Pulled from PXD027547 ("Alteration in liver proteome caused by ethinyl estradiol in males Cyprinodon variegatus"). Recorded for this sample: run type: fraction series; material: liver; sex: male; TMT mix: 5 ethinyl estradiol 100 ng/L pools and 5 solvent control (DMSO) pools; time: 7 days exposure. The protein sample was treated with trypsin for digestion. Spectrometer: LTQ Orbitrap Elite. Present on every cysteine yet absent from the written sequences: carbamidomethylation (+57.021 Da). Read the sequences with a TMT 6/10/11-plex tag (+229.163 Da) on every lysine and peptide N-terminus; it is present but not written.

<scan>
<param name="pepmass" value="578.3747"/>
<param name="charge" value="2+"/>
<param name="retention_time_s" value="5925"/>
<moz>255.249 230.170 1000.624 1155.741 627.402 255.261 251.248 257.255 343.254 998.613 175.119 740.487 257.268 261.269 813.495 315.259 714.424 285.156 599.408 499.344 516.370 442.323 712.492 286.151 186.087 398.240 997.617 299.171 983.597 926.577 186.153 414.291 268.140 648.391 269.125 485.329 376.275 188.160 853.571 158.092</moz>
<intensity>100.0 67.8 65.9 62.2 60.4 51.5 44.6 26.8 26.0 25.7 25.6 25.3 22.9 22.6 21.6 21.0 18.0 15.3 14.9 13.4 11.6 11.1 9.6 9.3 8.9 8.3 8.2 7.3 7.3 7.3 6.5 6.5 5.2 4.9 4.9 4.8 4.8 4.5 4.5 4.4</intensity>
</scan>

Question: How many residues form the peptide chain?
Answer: 8 amino acid residues.

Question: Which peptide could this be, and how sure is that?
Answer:
* LVGQIIQR	high, 99%

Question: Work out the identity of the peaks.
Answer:
158.092  y1-NH3
175.119  y1
230.170  tag ion
285.156  int VGQ
286.151  y2-NH3
299.171  int GQI
315.259  a1
343.254  b1
398.240  int VGQI
442.323  b2
499.344  b3
599.408  a4
627.402  b4
712.492  a5
714.424  y6
740.487  b5
813.495  y7
853.571  b6
1155.741  precursor

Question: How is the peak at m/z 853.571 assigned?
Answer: The ion b6 accounts for m/z 853.571: the first 6 residues (LVGQII), charge 1+.

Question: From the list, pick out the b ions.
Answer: b1, b2, b3, b4, b5 and b6.